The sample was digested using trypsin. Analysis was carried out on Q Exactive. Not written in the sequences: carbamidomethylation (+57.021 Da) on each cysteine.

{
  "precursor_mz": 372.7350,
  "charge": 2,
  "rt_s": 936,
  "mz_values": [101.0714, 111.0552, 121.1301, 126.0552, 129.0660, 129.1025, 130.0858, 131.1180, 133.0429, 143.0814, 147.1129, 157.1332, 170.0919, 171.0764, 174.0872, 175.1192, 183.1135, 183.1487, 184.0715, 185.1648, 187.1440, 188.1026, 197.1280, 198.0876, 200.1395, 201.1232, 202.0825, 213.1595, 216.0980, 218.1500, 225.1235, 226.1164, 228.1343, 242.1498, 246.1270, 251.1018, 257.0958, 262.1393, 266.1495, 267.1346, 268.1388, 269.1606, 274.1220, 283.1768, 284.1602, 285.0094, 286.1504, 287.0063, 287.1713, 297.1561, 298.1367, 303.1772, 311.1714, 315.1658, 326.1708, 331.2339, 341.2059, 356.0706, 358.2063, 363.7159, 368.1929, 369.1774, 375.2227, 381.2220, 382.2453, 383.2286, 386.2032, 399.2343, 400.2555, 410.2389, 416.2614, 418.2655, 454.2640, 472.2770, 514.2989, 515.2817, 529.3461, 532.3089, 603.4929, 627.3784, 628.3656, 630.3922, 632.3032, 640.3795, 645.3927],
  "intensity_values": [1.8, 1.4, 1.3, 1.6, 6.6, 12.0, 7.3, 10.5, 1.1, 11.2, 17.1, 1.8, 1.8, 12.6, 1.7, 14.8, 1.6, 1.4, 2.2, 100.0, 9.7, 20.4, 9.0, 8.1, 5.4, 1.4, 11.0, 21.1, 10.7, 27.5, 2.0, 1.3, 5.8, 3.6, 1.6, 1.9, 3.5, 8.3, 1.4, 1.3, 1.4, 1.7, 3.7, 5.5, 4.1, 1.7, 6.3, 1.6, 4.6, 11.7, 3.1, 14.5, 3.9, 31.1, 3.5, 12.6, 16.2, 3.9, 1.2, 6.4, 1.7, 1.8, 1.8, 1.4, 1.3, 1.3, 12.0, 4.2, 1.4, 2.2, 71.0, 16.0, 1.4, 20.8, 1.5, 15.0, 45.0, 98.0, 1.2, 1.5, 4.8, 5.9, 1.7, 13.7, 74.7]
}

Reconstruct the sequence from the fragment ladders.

For the precursor at m/z 372.7350 in charge state 2+, the neutral mass is 743.455 Da.

y series, C-terminal end first, starting from the mass of water plus a proton (19.018):
y1 147.1129: +128.0951 = K
y2 218.1500: +71.0371 = A
y3 331.2339: +113.0839 = L/I
y4 418.2655: +87.0316 = S
y5 532.3089: +114.0434 = N
y6 645.3927: +113.0838 = L/I
Subtract the last y ion from the whole peptide (MH+): 99.07 = V

The matched peptide is VLNSLAK, calculated mass 743.454 Da. Caveat: nothing in these steps tells L from I.

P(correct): 0.99
Explained peaks:
- 129.1025: y1-H2O
- 130.0858: y1-NH3
- 147.1129: y1
- 174.0872: int. NS-CO
- 184.0715: int. NS-H2O
- 185.1648: a2
- 200.1395: y2-H2O
- 201.1232: y2-NH3
- 202.0825: int. NS
- 213.1595: b2
- 218.1500: y2
- 228.1343: int. LN
- 297.1561: int. LNS-H2O
- 315.1658: int. LNS
- 331.2339: y3
- 386.2032: int. NSLA
- 400.2555: y4-H2O
- 418.2655: y4
- 514.2989: y5-H2O
- 515.2817: y5-NH3
- 532.3089: y5
- 627.3784: y6-H2O
- 628.3656: y6-NH3
- 645.3927: y6